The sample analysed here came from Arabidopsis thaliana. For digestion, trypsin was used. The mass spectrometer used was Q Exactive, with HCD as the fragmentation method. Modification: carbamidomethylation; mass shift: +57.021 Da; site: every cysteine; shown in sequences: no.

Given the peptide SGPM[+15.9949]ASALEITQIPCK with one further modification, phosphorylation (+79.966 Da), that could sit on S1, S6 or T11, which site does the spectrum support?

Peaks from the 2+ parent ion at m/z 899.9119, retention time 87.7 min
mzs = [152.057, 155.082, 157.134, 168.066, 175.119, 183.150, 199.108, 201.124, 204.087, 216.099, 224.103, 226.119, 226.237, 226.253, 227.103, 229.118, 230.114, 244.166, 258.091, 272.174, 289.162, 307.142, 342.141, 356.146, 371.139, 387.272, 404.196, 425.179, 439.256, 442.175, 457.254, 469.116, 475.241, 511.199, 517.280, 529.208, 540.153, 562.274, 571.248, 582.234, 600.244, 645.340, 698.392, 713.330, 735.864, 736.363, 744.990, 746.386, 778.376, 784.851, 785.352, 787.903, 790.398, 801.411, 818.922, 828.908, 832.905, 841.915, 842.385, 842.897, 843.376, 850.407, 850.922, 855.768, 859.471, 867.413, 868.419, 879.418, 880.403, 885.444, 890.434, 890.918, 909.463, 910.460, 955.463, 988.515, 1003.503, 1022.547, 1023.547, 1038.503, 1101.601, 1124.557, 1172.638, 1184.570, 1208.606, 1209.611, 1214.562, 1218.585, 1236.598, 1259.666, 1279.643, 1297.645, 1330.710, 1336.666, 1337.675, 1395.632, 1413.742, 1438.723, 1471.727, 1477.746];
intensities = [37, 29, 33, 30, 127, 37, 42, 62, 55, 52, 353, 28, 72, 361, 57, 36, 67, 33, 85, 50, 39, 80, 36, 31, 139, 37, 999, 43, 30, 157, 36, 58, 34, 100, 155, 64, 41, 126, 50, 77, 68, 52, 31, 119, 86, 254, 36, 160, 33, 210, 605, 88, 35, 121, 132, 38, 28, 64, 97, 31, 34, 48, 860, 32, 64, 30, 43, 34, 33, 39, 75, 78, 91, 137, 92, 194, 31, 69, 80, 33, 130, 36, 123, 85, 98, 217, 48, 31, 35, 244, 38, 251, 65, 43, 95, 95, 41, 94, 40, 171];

Modification site S1, peptide S[+79.9663]GPM[+15.9949]ASALEITQIPCK. The ion evidence from y14^2 at 787.903, y11 at 1259.666 and y13 at 1477.746 matches a modified S1 and not a modification on S6. The signal assigned to y8 at 988.515, y11 at 1259.666 and y13 at 1477.746 is compatible with S1 and not with T11.

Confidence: very strong, 99%
Labelled peaks: 155.08 -> int. GP, 224.10 -> b3-H3PO4, 230.11 -> int. TQ, 258.09 -> int. PC, 307.14 -> y2, 371.14 -> b4-H3PO4, 404.20 -> y3, 442.18 -> b5-H3PO4, 469.12 -> b4, 517.28 -> y4, 529.21 -> b6-H3PO4, 540.15 -> b5, 600.24 -> b7-H3PO4, 645.34 -> y5, 713.33 -> b8-H3PO4, 746.39 -> y6, 787.90 -> y14^2, 850.92 -> prec-H3PO4^2, 859.47 -> y7, 955.46 -> b10-H3PO4, 988.52 -> y8, 1101.60 -> y9, 1172.64 -> y10, 1184.57 -> b12-H3PO4, 1259.67 -> y11, 1297.65 -> b13-H3PO4, 1330.71 -> y12, 1395.63 -> b13, 1413.74 -> y13-CH4SO, 1477.75 -> y13